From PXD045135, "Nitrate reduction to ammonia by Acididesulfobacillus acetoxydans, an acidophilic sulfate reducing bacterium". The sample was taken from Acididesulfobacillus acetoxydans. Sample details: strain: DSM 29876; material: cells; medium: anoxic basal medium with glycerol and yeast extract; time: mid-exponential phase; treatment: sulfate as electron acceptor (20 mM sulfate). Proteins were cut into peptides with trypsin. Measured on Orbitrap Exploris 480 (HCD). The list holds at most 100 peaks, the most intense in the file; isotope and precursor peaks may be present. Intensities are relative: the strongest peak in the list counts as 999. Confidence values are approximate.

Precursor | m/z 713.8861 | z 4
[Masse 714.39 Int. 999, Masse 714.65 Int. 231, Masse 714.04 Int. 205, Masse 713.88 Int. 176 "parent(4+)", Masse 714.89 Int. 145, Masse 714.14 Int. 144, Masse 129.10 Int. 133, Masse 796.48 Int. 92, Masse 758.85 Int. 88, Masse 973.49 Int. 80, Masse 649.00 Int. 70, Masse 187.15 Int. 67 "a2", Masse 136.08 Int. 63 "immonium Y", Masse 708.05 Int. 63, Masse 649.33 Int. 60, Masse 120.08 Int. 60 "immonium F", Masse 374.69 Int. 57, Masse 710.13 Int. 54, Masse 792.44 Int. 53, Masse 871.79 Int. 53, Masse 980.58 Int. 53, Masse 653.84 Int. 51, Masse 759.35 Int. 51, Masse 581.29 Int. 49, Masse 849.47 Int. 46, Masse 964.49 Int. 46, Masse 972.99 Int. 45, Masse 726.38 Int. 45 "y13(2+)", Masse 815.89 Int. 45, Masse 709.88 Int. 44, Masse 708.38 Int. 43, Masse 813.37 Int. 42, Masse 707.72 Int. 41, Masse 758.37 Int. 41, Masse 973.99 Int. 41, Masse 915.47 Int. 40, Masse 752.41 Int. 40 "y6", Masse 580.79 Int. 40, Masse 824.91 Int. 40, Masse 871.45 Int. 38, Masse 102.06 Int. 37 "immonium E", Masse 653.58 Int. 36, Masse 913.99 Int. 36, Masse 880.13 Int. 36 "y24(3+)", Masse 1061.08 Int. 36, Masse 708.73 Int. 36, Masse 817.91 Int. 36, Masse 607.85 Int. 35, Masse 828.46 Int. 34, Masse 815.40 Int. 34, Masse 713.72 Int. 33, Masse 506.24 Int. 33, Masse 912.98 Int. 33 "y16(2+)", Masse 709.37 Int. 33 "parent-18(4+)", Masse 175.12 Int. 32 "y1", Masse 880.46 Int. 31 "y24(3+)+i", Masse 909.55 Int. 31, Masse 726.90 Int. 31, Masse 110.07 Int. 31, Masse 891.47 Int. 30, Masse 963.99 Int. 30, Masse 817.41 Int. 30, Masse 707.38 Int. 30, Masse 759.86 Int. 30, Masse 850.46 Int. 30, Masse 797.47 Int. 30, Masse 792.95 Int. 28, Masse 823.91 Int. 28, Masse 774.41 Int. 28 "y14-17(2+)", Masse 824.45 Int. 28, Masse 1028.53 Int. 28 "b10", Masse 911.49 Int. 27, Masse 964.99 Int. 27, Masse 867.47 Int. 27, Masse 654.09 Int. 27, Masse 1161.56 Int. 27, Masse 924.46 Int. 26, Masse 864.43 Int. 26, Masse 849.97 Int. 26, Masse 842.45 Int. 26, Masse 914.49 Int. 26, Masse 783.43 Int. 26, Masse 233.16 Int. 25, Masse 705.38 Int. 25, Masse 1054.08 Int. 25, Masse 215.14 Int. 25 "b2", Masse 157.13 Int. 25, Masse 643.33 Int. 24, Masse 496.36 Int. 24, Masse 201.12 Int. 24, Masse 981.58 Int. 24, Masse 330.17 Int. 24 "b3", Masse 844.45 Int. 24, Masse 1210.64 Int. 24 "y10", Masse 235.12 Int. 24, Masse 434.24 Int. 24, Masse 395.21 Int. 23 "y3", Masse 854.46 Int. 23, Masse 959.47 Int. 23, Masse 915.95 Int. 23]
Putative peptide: TLDVGGDKELPYLGLAKESNPFLGYR
Reliability: 90%
Chemical formula: C130H202N32O40 | Theoretical neutral mass: 2851.4756 Da | Precursor error: +13.9 ppm | Cleavages seen: 8 of 25 | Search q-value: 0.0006 | Observed mass: 2851.515 Da | Order not fixed by the main ion series: T1-L2, V4-L10, P11-L13, G14-A16, K17-N20, P21-L23, G24-Y25